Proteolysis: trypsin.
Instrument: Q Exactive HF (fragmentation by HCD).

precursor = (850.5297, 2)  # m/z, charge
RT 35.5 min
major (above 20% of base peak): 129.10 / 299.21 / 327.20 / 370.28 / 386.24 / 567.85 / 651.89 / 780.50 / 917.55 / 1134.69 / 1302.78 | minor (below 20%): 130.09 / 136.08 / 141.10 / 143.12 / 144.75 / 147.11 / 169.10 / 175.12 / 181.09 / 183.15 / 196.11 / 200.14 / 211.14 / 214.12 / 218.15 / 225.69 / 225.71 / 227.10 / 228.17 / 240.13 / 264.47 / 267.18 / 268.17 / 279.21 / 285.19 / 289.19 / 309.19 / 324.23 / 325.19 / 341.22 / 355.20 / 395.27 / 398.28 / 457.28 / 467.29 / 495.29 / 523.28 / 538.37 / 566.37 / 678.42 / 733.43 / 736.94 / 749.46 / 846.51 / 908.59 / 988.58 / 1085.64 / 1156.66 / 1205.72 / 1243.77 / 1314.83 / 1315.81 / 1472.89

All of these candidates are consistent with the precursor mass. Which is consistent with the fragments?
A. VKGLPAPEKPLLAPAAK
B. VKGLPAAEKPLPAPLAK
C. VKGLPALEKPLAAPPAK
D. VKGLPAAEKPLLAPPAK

A - VKGLPAPEKPLLAPAAK. How many b and y ions does each candidate match? 20 for A, 13 for B, 13 for C and 13 for D.

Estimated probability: 0.99
Fragment assignments: 147.11 is y1, 218.15 is y2, 289.19 is y3, 386.24 is y4, 457.28 is y5, 780.50 is y8, 908.59 is y9, 1134.69 is y11, 567.85 is y11++, 1205.72 is y12, 1302.78 is y13, 651.89 is y13++, 1472.89 is y15, 736.94 is y15++, 228.17 is b2, 285.19 is b3, 398.28 is b4, 566.37 is b6, 1243.77 is b12, 1314.83 is b13, 129.10 is y1-H2O, 130.09 is y1-NH3, 200.14 is y2-H2O, 211.14 is b2-NH3, 267.18 is b3-H2O, 268.17 is b3-NH3, 370.28 is a4, 538.37 is a6, 141.10 is internal PA-CO, 169.10 is internal PA, 227.10 is internal PE, 240.13 is internal APA, 299.21 is internal KGL, 324.23 is internal PLL, 355.20 is internal PEK, 395.27 is internal PLLA, 523.28 is internal PAPEK, 678.42 is internal PEKPLL